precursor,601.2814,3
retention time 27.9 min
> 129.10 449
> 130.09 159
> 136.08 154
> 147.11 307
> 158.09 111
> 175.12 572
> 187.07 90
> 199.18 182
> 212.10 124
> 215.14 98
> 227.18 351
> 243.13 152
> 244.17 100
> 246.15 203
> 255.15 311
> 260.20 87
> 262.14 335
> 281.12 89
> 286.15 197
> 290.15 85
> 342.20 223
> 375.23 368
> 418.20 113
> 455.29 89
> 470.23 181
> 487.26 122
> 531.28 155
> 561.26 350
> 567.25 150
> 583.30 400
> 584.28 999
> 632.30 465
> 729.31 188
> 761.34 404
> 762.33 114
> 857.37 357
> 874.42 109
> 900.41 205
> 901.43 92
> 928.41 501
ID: (cam)-RQEEEAGALEAGEEAR [25%] or RQEEE(cam)AGALEAGEEAR [15%] or RQEE(cam)EAGALEAGEEAR [15%] or RQE(cam)EEAGALEAGEEAR [15%]
Localization is not certain.
Interpreted peaks for the first candidate:
y1-NH3 158.09
y1 175.12
y2 246.15
y5 561.26
y6 632.30
b5 729.31
y7 761.34
b7 857.37
y8 874.42
a8 900.41
b8 928.41

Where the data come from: Sample origin: Homo sapiens. enzyme=trypsin. Setup: Q Exactive HF, HCD.